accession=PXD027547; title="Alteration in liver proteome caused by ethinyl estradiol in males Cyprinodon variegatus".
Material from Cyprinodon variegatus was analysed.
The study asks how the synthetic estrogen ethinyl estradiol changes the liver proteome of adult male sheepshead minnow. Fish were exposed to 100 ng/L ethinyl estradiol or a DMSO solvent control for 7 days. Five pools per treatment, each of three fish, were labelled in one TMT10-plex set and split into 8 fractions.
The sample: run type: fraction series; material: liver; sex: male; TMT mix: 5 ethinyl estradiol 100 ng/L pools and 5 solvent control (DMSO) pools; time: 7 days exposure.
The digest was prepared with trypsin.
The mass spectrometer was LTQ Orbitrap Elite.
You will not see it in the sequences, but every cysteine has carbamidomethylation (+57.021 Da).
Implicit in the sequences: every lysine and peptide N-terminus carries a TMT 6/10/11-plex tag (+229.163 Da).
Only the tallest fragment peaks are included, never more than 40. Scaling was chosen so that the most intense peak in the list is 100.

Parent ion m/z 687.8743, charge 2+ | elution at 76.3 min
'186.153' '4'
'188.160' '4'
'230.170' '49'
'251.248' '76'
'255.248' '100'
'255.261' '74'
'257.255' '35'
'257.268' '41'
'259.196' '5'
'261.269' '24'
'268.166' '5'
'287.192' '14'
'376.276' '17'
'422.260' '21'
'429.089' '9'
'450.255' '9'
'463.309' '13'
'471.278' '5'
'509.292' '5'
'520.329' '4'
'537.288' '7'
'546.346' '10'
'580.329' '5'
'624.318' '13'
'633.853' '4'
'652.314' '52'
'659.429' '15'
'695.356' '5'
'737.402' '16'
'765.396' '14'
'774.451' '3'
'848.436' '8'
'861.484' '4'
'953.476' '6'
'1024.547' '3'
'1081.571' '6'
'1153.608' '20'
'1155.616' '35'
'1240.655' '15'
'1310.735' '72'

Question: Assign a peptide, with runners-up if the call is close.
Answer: GYSDLM(+15.99)SK
Reliability: 0.99

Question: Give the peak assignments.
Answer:
  230.170 intact tag
  259.196 a1
  287.192 b1
  376.276 y1
  422.260 a2
  450.255 b2
  463.309 y2
  509.292 a3
  537.288 b3
  546.346 y3-CH4SO
  624.318 a4
  652.314 b4
  659.429 y4-CH4SO
  737.402 a5
  765.396 b5
  774.451 y5-CH4SO
  848.436 b6-CH4SO
  861.484 y6-CH4SO
  1024.547 y7-CH4SO

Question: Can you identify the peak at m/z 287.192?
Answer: The m/z 287.192 peak is b1, meaning the first residue (G), charge 1+.

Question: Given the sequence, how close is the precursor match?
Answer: The error is +5.4 ppm relative to the theoretical m/z of 687.8706.

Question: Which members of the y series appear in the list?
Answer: y1 and y2.

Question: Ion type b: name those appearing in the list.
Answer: b1, b2, b3, b4 and b5.